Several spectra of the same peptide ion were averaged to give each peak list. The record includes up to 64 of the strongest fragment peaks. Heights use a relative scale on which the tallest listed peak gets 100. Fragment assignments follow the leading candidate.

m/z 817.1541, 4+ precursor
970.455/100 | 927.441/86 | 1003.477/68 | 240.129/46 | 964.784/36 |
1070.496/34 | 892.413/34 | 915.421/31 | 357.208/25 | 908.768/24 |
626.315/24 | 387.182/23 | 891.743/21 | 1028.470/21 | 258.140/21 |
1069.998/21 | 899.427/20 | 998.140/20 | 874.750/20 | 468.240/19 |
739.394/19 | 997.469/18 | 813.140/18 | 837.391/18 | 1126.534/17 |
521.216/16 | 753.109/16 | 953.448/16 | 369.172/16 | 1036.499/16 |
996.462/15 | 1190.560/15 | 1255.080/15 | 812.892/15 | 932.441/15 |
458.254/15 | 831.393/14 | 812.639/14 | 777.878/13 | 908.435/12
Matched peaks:
626.315: y5
739.394: y6
899.427: y7
1028.470: y8
996.462: y16(2+)
1069.998: y17(2+)
1126.534: y18(2+)
1190.560: y19(2+)
1255.080: y20(2+)
874.750: y21(3+)
908.435: y22(3+)
927.441: y23(3+)
970.455: y24(3+)
1003.477: y25(3+)
1036.499: y26(3+)
258.140: b3
357.208: b4
240.129: b3-H2O
468.240: b5-H2O
997.469: b10-NH3
812.639: precursor-H2O(4+)
812.892: precursor-NH3(4+)
387.182: internal-VEGT
813.140: precursor-NH3(4+) isotope
908.768: y22(3+) isotope
1070.496: y17(2+) isotope
Peptide: GTVVEGTIEQLFEGHHINYIEC[+57.0215]INVEHK
Probability: 99%
PTMs: carbamidomethylation on C22 | Formula: C144H221N39O46S | Intensity explained: 72% | Cleavages seen: 15 of 27 | Residues whose order the peaks leave open: G1-T2, E13-I20, N24-K28

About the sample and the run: The biological material was derived from Zea mays. Fragmentation = CID.